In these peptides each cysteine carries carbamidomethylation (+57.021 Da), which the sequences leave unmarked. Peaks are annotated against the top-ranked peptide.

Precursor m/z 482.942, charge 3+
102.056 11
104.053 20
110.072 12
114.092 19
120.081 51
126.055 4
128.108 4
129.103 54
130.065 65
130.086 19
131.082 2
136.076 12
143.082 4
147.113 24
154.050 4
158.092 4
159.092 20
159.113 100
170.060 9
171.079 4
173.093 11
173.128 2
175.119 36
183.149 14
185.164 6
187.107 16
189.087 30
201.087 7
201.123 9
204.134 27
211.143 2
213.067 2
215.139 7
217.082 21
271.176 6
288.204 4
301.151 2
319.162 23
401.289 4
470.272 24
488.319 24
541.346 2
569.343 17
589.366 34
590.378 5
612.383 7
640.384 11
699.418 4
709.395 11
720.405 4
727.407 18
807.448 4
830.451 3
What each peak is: 175.119 y1 +R; 288.204 y2 +L; 401.289 y3 +L; 488.319 y4 +S; 589.366 y5 +T; 720.405 y6 +M; 807.448 y7 +S; 470.272 b4; 569.343 b5 +V; 640.384 b6 +A; 727.407 b7 +S; 158.092 y1-NH3; 271.176 y2-NH3; 709.395 b7-H2O; 541.346 a5; 612.383 a6; 699.418 a7; 102.056 Imm-E; 104.053 Imm-M
ID: LRAEVASMTSLLR (near certain)
Calculated monoisotopic mass: 1445.8024 Da | Bonds covered: 9 of 12 | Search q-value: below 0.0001

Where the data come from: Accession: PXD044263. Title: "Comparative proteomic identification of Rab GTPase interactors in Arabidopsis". Organism of origin: Arabidopsis thaliana. The sample: strain: Col-0; material: roots; treatment: naphthyl acetic acid; dose: 5 µM; time: 3 days after treatment (17 days growth); medium: 0.3x Murashige and Skoog, 1% sucrose, liquid; extract: anti-GFP co-immunoprecipitation of crosslinked microsomes. The protein sample was treated with trypsin for digestion. The instrument in this experiment was Q Exactive.